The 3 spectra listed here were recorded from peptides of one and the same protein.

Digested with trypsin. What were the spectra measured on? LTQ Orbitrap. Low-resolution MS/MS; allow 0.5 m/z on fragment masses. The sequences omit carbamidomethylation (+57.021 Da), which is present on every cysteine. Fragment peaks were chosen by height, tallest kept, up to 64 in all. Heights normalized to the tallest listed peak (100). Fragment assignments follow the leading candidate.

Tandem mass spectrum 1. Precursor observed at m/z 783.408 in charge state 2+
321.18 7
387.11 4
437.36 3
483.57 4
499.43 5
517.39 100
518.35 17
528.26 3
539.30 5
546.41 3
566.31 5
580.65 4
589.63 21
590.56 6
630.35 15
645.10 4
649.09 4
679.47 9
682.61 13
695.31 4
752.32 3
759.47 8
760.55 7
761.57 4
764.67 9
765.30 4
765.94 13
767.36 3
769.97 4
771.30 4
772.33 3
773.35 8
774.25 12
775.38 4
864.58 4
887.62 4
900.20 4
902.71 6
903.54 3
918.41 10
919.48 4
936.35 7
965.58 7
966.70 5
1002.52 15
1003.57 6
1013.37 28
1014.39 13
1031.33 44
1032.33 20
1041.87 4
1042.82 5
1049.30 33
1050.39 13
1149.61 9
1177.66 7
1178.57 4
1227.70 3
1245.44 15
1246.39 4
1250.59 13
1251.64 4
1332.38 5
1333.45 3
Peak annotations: 321.18 -> y3 +SSK | 517.39 -> y5 +PV | 630.35 -> y6 +L | 759.47 -> y7 +E | 887.62 -> y8 +Q | 1002.52 -> y9 +D | 1149.61 -> y10 +F | 1250.59 -> y11 +T | 682.61 -> y12(2+) +I | 679.47 -> b6 | 936.35 -> b8 +QE | 546.41 -> b5-H2O | 918.41 -> b8-H2O | 1227.70 -> b11-H2O | 774.25 -> prec-H2O(2+) | 518.35 -> y5+i | 1003.57 -> y9+i | 1251.64 -> y11+i
Candidate: TTITFDQELPVSSK 99%

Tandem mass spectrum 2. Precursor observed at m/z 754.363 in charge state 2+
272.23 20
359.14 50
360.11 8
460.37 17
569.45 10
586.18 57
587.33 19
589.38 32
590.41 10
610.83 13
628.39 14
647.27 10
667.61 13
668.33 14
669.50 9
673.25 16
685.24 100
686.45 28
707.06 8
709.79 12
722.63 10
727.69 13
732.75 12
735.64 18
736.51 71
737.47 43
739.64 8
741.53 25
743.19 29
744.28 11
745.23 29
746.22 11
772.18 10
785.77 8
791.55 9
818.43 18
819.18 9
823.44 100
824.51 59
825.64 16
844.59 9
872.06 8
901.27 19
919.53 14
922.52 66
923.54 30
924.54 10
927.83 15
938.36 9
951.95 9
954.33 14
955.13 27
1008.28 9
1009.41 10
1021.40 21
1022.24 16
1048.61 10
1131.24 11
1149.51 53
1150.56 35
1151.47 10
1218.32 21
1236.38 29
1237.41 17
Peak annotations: 272.23 -> y2 +PR | 460.37 -> y4 +TS | 589.38 -> y5 +E | 736.51 -> y6 +F | 823.44 -> y7 +S | 922.52 -> y8 +V | 1021.40 -> y9 +V | 586.18 -> b5 | 685.24 -> b6 +V | 772.18 -> b7 +S | 919.53 -> b8 +F | 1048.61 -> b9 +E | 1236.38 -> b11 +TS | 359.14 -> b3 or y3 | 668.33 -> b6-NH3 or y11(2+) | 1149.51 -> y10 or b10 | 745.23 -> prec-H2O(2+) | 587.33 -> b5+i | 590.41 -> y5+i | 737.47 -> y6+i | 824.51 -> y7+i | 923.54 -> y8+i | 1022.24 -> y9+i | 1237.41 -> b11+i
Candidate: DGWQVVSFETSPR 99%

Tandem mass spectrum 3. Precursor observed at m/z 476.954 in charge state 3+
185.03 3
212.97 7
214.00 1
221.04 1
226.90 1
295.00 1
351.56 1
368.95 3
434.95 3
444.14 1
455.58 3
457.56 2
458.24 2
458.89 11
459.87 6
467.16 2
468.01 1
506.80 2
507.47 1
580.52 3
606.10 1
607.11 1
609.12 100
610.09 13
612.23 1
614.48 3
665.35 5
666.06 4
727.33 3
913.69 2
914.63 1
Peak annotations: 580.52 -> y10(2+) | 609.12 -> y11(2+) +G | 665.35 -> y12(2+) +L | 212.97 -> b2 +VL | 185.03 -> a2
Candidate: VLGFVPDAEIIKK 99%

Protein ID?
Aminopeptidase (LEL_05337, A0A168HZC9, Akanthomyces lecanii).

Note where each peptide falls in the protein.
TTITFDQELPVSSK (86-99), DGWQVVSFETSPR (195-207), VLGFVPDAEIIKK (748-760).

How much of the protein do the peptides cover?
Coverage: 40 of 883 residues, 5%.